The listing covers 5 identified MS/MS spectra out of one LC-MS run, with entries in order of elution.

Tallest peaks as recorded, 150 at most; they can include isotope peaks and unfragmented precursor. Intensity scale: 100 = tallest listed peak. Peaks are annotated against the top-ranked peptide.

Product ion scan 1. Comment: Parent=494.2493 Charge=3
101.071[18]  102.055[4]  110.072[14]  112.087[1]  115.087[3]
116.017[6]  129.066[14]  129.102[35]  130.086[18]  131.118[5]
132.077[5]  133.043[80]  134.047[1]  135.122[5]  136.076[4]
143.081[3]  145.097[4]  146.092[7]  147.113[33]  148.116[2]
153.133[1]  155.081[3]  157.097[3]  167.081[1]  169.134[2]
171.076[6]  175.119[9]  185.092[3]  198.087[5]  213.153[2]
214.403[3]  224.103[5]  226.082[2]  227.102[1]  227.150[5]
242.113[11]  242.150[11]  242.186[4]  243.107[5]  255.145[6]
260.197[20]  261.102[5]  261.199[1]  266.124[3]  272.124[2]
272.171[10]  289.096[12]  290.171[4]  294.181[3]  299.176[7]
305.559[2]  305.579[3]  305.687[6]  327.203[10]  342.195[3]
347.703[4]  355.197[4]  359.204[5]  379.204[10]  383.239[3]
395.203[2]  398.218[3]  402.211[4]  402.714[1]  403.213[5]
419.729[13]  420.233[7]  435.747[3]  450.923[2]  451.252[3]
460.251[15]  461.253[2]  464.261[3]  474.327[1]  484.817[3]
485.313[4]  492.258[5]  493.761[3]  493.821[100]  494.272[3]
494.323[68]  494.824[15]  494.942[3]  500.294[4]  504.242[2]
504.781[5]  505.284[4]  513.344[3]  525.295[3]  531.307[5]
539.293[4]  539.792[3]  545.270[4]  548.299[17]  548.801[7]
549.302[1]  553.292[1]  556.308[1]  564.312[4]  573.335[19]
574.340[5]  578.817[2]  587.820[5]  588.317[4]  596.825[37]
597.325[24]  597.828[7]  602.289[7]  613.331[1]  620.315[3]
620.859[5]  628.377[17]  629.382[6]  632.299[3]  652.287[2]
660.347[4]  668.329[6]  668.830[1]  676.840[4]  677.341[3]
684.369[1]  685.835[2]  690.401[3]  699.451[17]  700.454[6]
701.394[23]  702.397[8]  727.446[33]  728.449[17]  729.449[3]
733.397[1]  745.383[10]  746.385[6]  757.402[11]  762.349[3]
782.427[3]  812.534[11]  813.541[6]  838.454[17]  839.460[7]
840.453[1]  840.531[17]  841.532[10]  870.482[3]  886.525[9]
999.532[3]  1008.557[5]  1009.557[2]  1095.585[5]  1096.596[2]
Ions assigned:
101.07 a2
110.07 imm. H
112.09 imm. R-17
129.07 b2
133.04 imm. C(cam)
134.05 imm. C(cam) 13C
175.12 y1
224.10 internal PSG-18
242.11 internal PSG
255.15 y2-17
261.10 a3
272.17 y2
289.10 b3
342.20 y6-18^2+
355.20 internal PSGL
359.20 y3
379.20 internal LHQ
395.20 internal SGLH
398.22 y11^3+
419.73 y7^2+
420.23 y7^2+ 13C
460.25 y4
461.25 y4 13C
492.26 internal PSGLH
504.78 y9^2+
505.28 y9^2+ 13C
539.29 y10-18^2+
539.79 y10-18^2+ 13C
548.30 y10^2+
548.80 y10^2+ 13C
549.30 y10^2+ 13C2
556.31 y5-17
573.34 y5
574.34 y5 13C
587.82 y11-18^2+
588.32 y11-18^2+ 13C
596.83 y11^2+
597.33 y11^2+ 13C
597.83 y11^2+ 13C2
620.32 internal PSGLHQ
668.33 y12-17^2+
668.83 y12-17^2+ 13C
676.84 y12^2+
677.34 y12^2+ 13C
684.37 y6-17
701.39 y6
702.40 y6 13C
838.45 y7
839.46 y7 13C
840.45 y7 13C2
1008.56 y9
1009.56 y9 13C
1095.59 y10
1096.60 y10 13C
Possible peptides:
* GAC[Carbamidomethyl]PSGLHQLTSPR (prob. 99%)
Molecular formula: C61H101N21O20S; Mass error: +0.6 ppm; Cleavages seen: 11 of 13; Protein match: Serine protease HTRA3 (Htra3, Q9D236)
Likely interfering peptide: NQLKELPEKMPR, charge 3, m/z 494.94; its peaks: b2 243.11, y3 403.21, y4 531.31, b5 613.33, y5 660.35, y6 757.40, y7 870.48, y8 999.53

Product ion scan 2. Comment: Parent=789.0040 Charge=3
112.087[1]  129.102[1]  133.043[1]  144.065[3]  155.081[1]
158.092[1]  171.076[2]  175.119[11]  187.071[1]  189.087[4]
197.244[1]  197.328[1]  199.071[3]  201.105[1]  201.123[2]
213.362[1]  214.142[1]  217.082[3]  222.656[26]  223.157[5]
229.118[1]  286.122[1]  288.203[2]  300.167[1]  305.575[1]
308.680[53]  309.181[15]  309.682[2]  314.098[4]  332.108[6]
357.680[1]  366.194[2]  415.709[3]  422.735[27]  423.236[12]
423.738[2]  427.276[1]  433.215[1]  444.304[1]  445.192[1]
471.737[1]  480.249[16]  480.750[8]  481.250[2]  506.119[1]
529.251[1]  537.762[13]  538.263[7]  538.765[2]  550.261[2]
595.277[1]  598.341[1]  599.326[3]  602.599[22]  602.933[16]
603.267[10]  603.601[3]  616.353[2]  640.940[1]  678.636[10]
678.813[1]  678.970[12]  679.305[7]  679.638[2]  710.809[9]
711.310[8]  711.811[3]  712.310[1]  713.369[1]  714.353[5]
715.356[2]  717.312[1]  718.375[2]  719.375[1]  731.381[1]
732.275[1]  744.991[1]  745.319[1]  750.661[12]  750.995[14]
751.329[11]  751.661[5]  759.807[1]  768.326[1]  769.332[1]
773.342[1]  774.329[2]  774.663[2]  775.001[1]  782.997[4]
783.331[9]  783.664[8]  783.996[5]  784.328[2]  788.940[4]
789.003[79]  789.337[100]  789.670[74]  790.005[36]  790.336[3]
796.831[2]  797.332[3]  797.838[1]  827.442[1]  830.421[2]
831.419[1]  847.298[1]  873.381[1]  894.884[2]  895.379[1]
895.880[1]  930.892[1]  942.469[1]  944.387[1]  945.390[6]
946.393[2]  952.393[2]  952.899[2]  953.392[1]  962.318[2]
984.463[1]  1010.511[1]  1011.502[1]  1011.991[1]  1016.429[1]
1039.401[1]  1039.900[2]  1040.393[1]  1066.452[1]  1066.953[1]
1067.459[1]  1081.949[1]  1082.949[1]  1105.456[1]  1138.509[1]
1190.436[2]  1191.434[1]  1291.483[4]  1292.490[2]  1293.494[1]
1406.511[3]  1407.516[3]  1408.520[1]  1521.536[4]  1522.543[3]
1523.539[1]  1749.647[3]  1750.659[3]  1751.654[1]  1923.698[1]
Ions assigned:
112.09 imm. R-17
133.04 imm. C(cam)
158.09 y1-17
175.12 y1
187.07 internal DA
189.09 a2
199.07 b2-18
201.12 internal DL-28
214.14 y3-17^2+
217.08 b2
222.66 y3^2+
223.16 y3^2+ 13C
229.12 internal DL
288.20 y2
300.17 y5-17^2+
308.68 y5^2+
309.18 y5^2+ 13C
309.68 y5^2+ 13C2
314.10 b3-18
332.11 b3
357.68 y6-17^2+
366.19 y6^2+
422.74 y7^2+
423.24 y7^2+ 13C
423.74 y7^2+ 13C2
427.28 y3-17
444.30 y3
445.19 b4
471.74 y8-17^2+
480.25 y8^2+
480.75 y8^2+ 13C
481.25 y8^2+ 13C2
506.12 internal C[Carbamidomethyl]DDD
529.25 y9-17^2+
537.76 y9^2+
538.26 y9^2+ 13C
538.77 y9^2+ 13C2
595.28 y10^2+
598.34 y5-18
599.33 y5-17
616.35 y5
678.64 y18^3+
678.97 y18^3+ 13C
679.31 y18^3+ 13C2
679.64 y18^3+ 13C3
710.81 y12^2+
711.31 y12^2+ 13C
711.81 y12^2+ 13C2
712.31 y12^2+ 13C3
713.37 y6-18
714.35 y6-17
715.36 y6-17 13C
731.38 y6
750.66 y20^3+
751.00 y20^3+ 13C
751.33 y20^3+ 13C2
751.66 y20^3+ 13C3
759.81 y13-17^2+
768.33 y13^2+
773.34 b7
783.00 precursor-18^3+
783.33 precursor-17^3+
783.66 precursor-17^3+ 13C
784.00 precursor-17^3+ 13C2
784.33 precursor-17^3+ 13C3
789.00 precursor^3+
789.34 precursor^3+ 13C
789.67 precursor^3+ 13C2
790.01 precursor^3+ 13C3
796.83 y14^2+
797.33 y14^2+ 13C
797.84 y14^2+ 13C2
827.44 y7-17
894.88 y16-17^2+
895.38 y16-17^2+ 13C
895.88 y16-17^2+ 13C2
942.47 y8-17
945.39 b9
946.39 b9 13C
952.39 y17-17^2+
952.90 y17-17^2+ 13C
953.39 y17-17^2+ 13C2
1016.43 b10
1039.40 b19^2+
1039.90 b19^2+ 13C
1040.39 b19^2+ 13C2
1066.45 y19-17^2+
1066.95 y19-17^2+ 13C
1067.46 y19-17^2+ 13C2
1291.48 b12
1292.49 b12 13C
1293.49 b12 13C2
1406.51 b13
1407.52 b13 13C
1408.52 b13 13C2
1521.54 b14
1522.54 b14 13C
1523.54 b14 13C2
1749.65 b16
1750.66 b16 13C
1751.65 b16 13C2
Possible peptides:
* DTDLDGRGDAC[Carbamidomethyl]DDDIDGDRIR (prob. 99%)
Molecular formula: C90H145N31O42S; Mass error: +0.7 ppm; Cleavages seen: 17 of 20

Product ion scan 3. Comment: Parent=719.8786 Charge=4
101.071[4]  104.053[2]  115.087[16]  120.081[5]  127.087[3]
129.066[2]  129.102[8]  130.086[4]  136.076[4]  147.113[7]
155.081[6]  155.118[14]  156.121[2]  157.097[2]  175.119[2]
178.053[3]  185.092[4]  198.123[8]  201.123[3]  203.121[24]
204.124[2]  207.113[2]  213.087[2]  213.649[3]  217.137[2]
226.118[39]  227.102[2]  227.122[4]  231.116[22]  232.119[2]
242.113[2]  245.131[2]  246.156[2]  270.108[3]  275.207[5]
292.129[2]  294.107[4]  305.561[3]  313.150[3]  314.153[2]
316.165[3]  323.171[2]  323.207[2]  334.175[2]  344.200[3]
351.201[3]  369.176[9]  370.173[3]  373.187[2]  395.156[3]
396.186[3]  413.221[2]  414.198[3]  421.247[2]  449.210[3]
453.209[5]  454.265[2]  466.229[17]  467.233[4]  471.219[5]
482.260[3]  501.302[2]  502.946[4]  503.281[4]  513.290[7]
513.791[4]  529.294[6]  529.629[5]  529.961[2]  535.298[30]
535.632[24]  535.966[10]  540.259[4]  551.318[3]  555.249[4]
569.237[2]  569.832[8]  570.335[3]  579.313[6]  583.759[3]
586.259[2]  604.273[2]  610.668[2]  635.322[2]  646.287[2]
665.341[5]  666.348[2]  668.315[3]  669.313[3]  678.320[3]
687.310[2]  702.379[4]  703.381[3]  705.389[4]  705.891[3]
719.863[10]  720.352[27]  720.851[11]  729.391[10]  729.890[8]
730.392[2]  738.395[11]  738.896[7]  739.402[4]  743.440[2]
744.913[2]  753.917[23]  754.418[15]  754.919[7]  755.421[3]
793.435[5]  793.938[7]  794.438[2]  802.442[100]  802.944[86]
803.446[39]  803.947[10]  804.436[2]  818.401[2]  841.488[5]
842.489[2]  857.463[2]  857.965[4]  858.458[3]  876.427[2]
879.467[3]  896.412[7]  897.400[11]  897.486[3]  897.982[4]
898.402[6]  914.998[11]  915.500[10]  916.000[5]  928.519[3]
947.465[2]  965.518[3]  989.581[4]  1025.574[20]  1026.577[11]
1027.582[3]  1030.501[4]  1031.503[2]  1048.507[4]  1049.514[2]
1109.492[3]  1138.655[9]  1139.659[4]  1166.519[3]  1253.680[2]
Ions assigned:
101.07 imm. Q
104.05 imm. M
120.08 imm. F
127.09 internal GP-28
129.07 internal GA
129.10 y1-18
130.09 y1-17
147.11 y1
155.08 internal GP
157.10 internal GV
185.09 internal PS
198.12 internal PQ-28
201.12 internal LS
203.12 a2
204.12 a2 13C
217.14 internal ML-28
226.12 internal PQ
227.10 internal PE
227.12 internal PQ 13C
231.12 b2
232.12 b2 13C
242.11 internal GPS
245.13 internal ML
275.21 y2
292.13 internal SFG
313.15 internal PSGA
323.17 internal PQP
344.20 b3
351.20 internal PPGV
369.18 internal PGVD
370.17 internal PGVD 13C
413.22 b4-18
414.20 internal PSGAT
421.25 y7^2+
466.23 internal PPGVD
467.23 internal PPGVD 13C
482.26 internal PGVDL
501.30 y4
502.95 y14^3+
503.28 y14^3+ 13C
513.29 y9^2+
513.79 y9^2+ 13C
535.30 y15^3+
535.63 y15^3+ 13C
535.97 y15^3+ 13C2
569.83 y10^2+
570.34 y10^2+ 13C
579.31 internal PPGVDL
635.32 b6
705.39 y13^2+
705.89 y13^2+ 13C
744.91 y14-18^2+
753.92 y14^2+
754.42 y14^2+ 13C
754.92 y14^2+ 13C2
755.42 y14^2+ 13C3
793.44 y15-18^2+
793.94 y15-18^2+ 13C
794.44 y15-18^2+ 13C2
802.44 y15^2+
802.94 y15^2+ 13C
803.45 y15^2+ 13C2
803.95 y15^2+ 13C3
841.49 y7
842.49 y7 13C
857.46 y16-18^2+
857.97 y16-17^2+
858.46 y16-17^2+ 13C
876.43 b9
915.00 y17^2+
915.50 y17^2+ 13C
916.00 y17^2+ 13C2
928.52 y8
947.47 b10
965.52 y18^2+
1025.57 y9
1026.58 y9 13C
1027.58 y9 13C2
1030.50 b11-18
1031.50 b11-18 13C
1048.51 b11
1049.51 b11 13C
1138.66 y10
1139.66 y10 13C
1253.68 y11
Possible peptides:
* VMLSFGPSGATPQPPGVDLPSPSRPEKK (prob. 99%)
Molecular formula: C128H206N34O39S; Mass error: -1.7 ppm; Cleavages seen: 17 of 27; Protein match: Collagen alpha-3(VI) chain (Col6a3, E9PWQ3)

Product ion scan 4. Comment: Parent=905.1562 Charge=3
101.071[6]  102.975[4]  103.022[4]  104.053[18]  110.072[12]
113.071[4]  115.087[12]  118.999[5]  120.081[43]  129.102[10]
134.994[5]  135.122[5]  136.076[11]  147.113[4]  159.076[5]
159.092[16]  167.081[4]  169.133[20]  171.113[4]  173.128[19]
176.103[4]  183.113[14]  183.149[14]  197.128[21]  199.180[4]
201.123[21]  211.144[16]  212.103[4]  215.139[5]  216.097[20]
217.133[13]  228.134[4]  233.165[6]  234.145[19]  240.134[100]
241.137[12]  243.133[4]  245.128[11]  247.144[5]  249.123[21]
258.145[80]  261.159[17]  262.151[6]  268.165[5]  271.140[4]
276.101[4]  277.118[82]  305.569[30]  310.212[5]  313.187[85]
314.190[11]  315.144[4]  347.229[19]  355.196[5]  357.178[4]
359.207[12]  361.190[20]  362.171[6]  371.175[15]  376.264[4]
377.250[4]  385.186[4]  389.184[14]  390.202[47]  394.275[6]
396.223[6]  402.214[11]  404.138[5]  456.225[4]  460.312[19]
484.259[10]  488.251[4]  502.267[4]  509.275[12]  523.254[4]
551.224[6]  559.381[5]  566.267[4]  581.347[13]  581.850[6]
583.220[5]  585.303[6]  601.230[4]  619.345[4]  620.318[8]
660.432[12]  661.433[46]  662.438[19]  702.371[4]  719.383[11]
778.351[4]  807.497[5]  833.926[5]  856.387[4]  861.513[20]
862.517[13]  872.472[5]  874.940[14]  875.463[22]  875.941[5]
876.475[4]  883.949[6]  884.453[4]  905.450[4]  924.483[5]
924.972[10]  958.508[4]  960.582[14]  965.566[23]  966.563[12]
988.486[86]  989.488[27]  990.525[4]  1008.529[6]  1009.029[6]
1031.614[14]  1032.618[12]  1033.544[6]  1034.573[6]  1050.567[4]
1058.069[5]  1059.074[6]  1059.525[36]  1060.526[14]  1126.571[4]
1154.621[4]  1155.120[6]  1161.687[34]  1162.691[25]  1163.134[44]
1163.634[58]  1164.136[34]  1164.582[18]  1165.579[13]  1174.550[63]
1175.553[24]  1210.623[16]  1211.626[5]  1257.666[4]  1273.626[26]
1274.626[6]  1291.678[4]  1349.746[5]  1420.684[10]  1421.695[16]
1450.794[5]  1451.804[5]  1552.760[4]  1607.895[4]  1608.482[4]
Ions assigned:
104.05 imm. M
110.07 imm. H
120.08 imm. F
129.10 y1-18
147.11 y1
173.13 a2
183.11 b2-18
201.12 b2
234.15 y2
240.13 b3-18
241.14 b3-18 13C
258.15 b3
276.10 internal SGM
310.21 internal PLV
347.23 y3
355.20 internal PVSA
361.19 a4
371.18 b4-18
385.19 internal GMPV
389.18 b4
460.31 y4
502.27 internal PVSAF
559.38 y5
581.35 y11^2+
581.85 y11^2+ 13C
660.43 y6
807.50 y7
861.51 y8-17
862.52 y8-17 13C
872.47 y17^2+
874.94 b18^2+
965.57 y9
966.56 y9 13C
1008.53 y20^2+
1009.03 y20^2+ 13C
1058.07 y21^2+
1154.62 y23-17^2+
1155.12 y23-17^2+ 13C
1161.69 y11
1162.69 y11 13C
1163.13 y23^2+
1163.63 y23^2+ 13C
1164.14 y23^2+ 13C2
1164.58 b12
1165.58 b12 13C
1291.68 y26-18^2+
1349.75 y13
1450.79 y14
1451.80 y14 13C
1552.76 b16
Possible peptides:
* LSGMPLVSANHGVTGMPVSAFTVILSK (prob. 99%)
Molecular formula: C121H201N31O35S2; Mass error: +4.6 ppm; Cleavages seen: 18 of 26; Protein match: Collagen alpha-1(X) chain (Col10a1, Q05306)

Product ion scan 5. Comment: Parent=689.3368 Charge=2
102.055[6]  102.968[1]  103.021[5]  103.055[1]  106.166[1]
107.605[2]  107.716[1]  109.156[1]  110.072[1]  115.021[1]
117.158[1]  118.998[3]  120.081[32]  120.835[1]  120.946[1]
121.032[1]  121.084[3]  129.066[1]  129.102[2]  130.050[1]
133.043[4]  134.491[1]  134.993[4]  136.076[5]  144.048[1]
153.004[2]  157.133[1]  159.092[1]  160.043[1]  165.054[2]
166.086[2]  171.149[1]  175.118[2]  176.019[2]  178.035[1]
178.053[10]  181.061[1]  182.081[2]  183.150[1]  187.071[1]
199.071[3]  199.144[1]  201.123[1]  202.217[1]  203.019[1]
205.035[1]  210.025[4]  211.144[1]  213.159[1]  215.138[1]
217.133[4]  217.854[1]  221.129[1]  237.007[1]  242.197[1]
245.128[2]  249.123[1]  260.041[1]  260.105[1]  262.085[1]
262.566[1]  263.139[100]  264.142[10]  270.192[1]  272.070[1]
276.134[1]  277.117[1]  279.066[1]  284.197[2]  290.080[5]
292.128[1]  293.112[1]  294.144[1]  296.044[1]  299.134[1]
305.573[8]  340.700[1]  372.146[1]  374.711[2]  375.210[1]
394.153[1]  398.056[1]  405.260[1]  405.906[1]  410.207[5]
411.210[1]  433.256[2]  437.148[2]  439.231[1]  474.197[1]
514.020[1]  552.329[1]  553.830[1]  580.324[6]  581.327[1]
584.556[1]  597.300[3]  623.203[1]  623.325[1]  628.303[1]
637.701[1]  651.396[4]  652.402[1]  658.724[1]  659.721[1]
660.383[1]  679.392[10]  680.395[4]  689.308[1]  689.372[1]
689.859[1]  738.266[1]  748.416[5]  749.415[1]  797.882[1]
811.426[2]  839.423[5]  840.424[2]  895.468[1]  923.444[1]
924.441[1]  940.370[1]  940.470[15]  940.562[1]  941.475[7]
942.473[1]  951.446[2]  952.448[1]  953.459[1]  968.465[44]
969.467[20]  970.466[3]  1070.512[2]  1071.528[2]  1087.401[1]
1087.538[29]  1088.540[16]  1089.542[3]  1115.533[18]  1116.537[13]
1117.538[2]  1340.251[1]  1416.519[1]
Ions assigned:
102.06 imm. E
120.08 imm. F
133.04 imm. C(cam)
136.08 imm. Y
166.09 y1
242.20 a2
245.13 y2-18
249.12 internal EF-28
260.11 internal VC[Carbamidomethyl]
262.09 internal C[Carbamidomethyl]E-28
263.14 y2
264.14 y2 13C
270.19 b2
272.07 internal C[Carbamidomethyl]E-18
277.12 internal EF
290.08 internal C[Carbamidomethyl]E
405.26 a3
410.21 y3
411.21 y3 13C
433.26 b3
437.15 internal C[Carbamidomethyl]EF
552.33 a4
580.32 b4
581.33 b4 13C
651.40 a5
652.40 a5 13C
679.39 b5
680.40 b5 13C
811.43 a6
839.42 b6
840.42 b6 13C
940.47 a7
941.48 a7 13C
942.47 a7 13C2
951.45 b7-17
952.45 b7-17 13C
953.46 b7-17 13C2
968.47 b7
969.47 b7 13C
970.47 b7 13C2
1087.54 a8
1088.54 a8 13C
1089.54 a8 13C2
1115.53 b8
1116.54 b8 13C
1117.54 b8 13C2
Possible peptides:
* RLYFVC[Carbamidomethyl]EFPF (prob. 99%)
Molecular formula: C68H92N14O15S; Mass error: +0.2 ppm; Cleavages seen: 8 of 9; Protein match: C-type lectin domain family 11 member A (Clec11a, O88200)

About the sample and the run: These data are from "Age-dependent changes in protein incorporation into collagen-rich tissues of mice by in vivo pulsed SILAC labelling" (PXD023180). Organism: Mus musculus. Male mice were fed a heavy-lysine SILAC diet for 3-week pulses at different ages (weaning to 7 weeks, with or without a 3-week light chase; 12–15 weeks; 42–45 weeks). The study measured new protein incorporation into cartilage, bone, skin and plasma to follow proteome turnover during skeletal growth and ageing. Bone/cartilage: DTT/IAA, 4 M GuHCl, trypsin; plasma and cryomilled skin: urea/SDS extraction, methanol/chloroform precipitation, trypsin; C18 SPE. Nano-LC (50 cm EASY-Spray, 60 min gradient) on Orbitrap Fusion Lumos or Q Exactive HF. The sample: treatment: pulsed SILAC heavy lysine diet. Digest: trypsin. Which fragmentation method? HCD.